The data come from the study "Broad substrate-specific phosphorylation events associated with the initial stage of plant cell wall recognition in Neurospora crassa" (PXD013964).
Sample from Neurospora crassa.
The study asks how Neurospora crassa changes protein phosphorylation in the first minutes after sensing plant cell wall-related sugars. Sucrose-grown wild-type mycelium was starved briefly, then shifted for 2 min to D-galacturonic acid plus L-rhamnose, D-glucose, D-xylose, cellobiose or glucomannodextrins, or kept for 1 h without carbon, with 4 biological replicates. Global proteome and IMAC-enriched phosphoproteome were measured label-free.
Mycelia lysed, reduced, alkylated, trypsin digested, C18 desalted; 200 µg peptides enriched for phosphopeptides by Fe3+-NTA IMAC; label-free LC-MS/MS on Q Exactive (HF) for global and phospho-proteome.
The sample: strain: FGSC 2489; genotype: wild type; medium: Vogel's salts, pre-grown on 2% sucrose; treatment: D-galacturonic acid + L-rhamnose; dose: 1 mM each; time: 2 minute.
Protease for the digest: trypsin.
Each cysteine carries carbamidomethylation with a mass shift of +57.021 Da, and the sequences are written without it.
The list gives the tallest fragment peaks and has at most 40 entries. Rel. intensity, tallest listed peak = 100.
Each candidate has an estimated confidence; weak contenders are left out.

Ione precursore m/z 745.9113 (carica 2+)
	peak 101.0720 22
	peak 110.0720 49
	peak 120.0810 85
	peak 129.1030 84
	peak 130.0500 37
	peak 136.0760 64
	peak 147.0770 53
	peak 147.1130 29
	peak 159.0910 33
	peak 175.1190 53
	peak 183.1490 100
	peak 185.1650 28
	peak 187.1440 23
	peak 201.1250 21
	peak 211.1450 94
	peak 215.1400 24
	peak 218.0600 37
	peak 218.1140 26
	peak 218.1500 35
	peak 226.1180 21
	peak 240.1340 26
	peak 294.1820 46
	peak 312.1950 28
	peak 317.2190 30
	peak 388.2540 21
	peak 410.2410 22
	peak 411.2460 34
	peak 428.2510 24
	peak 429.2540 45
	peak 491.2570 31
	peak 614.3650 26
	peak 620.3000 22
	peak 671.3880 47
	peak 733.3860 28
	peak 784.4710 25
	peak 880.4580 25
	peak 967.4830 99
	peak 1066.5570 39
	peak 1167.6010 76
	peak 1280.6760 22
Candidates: {"LPITVSFLESGTAR": 0.99}
PTMs: none
Molecular formula: C67H111N17O21
Intensity explained: 45%
Measured neutral mass: 1489.808 Da
Order not shown by the fragments: L1-P2, S10-A13
Peak annotations: 175.1190 y1, 491.2570 y5, 620.3000 y6, 733.3860 y7, 880.4580 y8, 967.4830 y9, 1066.5570 y10, 1167.6010 y11, 1280.6760 y12, 211.1450 b2, 183.1490 a2, 187.1440 internal IT-28, 201.1250 internal TV, 215.1400 internal IT, 120.0810 imm(F)